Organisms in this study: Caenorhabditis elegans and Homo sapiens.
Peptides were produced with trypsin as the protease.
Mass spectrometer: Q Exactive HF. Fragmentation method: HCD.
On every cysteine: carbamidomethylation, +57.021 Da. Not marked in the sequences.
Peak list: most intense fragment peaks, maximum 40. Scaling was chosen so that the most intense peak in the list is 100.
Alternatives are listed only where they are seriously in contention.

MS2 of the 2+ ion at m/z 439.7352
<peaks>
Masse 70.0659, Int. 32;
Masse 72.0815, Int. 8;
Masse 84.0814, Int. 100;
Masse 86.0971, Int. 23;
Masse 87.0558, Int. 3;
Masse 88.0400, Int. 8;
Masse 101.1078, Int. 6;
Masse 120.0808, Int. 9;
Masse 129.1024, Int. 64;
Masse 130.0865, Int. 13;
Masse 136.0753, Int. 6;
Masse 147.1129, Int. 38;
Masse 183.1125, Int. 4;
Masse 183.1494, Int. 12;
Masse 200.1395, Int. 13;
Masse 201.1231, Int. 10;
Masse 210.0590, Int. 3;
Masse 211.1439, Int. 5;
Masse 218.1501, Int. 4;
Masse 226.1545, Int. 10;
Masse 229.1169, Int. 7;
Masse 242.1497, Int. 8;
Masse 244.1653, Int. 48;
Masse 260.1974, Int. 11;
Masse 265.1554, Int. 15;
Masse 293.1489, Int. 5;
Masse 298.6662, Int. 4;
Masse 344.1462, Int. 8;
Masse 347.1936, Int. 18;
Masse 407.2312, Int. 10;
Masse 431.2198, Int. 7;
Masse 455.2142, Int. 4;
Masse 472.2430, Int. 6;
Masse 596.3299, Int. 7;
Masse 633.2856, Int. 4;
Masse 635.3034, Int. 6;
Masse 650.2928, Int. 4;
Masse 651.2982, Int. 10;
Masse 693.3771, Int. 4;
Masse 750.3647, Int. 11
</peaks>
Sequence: KVDEIM[Oxidation]K, toss-up, 50% or KEVDM[Oxidation]LK, long shot, 5% or SLAPEYAK, long shot, 5%
More than one sequence is compatible with the scan.
Assignments (best match): K-NH3 immonium 84.0814, y1-H2O 129.1024, y1 147.1129, L/I immonium 86.0971, y1-NH3 130.0865, y6 750.3647, y3 407.2312, y5 651.2982, D immonium 88.0400, V immonium 72.0815, int. VDE 344.1462, parent-NH3++ 431.2198, a1 101.1078, b4 472.2430, b2-NH3 211.1439, y5-H2O 633.2856, b4-NH3 455.2142